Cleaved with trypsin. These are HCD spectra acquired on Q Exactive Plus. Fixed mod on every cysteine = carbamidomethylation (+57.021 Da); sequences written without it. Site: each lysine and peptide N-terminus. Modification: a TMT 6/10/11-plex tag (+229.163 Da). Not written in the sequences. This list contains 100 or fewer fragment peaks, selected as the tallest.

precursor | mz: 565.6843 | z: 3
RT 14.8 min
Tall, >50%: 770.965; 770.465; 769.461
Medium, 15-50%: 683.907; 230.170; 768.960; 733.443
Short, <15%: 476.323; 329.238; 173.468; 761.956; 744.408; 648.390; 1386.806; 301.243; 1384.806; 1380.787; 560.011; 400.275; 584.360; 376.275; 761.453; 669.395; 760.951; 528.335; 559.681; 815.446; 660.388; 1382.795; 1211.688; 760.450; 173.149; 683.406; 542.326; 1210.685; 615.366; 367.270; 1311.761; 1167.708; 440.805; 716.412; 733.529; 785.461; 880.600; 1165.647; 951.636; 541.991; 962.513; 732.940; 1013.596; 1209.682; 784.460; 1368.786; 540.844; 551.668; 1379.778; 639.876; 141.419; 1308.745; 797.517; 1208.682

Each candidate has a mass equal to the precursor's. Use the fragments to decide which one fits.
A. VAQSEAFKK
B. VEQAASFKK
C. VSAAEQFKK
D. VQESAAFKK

The answer is VAQSEAFKK, option A. In terms of matched b and y ions, the counts are 20 for A, 10 for B, 10 for C and 13 for D.

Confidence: 99%
Matched peaks: y1 +K = 376.275, y2 +K = 733.529, y2(2+) = 367.270, y3 +F = 880.600, y3(2+) = 440.805, y4 +A = 951.636, y4(2+) = 476.323, y5(2+) +E = 540.844, y6 +S = 1167.708, y6(2+) = 584.360, y7(2+) +Q = 648.390, y8(2+) +A = 683.907, b1 +V = 329.238, b2 +A = 400.275, b3 +Q = 528.335, b4 +S = 615.366, b5 +E = 744.408, b6 +A = 815.446, b7 +F = 962.513, b8(2+) +K = 660.388, y7-17(2+) = 639.876, a1 = 301.243, a5 = 716.412, precursor-18(3+) = 559.681, precursor-17(3+) = 560.011, tag ion = 230.170